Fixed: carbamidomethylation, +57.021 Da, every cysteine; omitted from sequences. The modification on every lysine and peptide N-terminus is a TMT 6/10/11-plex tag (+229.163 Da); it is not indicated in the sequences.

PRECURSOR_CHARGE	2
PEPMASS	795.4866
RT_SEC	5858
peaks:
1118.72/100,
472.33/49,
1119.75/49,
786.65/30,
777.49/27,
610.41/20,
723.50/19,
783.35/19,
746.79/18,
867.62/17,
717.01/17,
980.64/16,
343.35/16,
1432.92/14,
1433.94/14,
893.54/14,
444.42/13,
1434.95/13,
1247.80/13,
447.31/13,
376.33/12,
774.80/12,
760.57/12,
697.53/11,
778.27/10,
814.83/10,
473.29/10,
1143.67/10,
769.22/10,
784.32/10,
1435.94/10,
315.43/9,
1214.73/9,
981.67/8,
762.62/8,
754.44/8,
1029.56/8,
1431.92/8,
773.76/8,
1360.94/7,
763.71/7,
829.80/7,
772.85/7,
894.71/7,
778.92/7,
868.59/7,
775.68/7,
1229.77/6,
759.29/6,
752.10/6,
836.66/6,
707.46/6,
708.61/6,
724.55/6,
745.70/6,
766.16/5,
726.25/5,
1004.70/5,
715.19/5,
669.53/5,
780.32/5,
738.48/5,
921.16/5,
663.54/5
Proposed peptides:
  LEPQGLLYAK	99%
Elemental formula: C69[13C]8H126N14[15N]2O19; Theoretical neutral mass: 1588.9594 Da; Cleavages seen: 8 of 9; Species: Homo sapiens
Assignments:
315.43: a1
343.35: b1
376.33: y1
444.42: a2
447.31: y2
472.33: b2
473.29: b2 iso1
610.41: y3
669.53: a4
697.53: b4
723.50: y4
724.55: y4 iso1
754.44: b5
786.65: precursor-H2O^2
836.66: y5
867.62: b6
868.59: b6 iso1
893.54: y6
894.71: y6 iso1
980.64: b7
981.67: b7 iso1
1004.70: y7-NH3
1118.72: y8
1119.75: y8 iso1
1143.67: b8
1214.73: b9
1229.77: y9-H2O
1247.80: y9

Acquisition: The specimen is from Homo sapiens. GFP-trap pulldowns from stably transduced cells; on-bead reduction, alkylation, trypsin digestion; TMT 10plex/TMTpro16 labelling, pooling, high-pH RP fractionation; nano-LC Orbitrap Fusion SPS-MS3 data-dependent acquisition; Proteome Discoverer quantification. Conditions of this sample: material: GFP-trap pulldown from cultured cells; treatment: GFP-trap pull-down; method: TMT 10plex, high-pH fractionated, SPS-MS3, Proteome Discoverer result file. The peptides come from proteins digested with trypsin. Fragmentation: CID. MS2 resolution: low (0.5 m/z tolerance).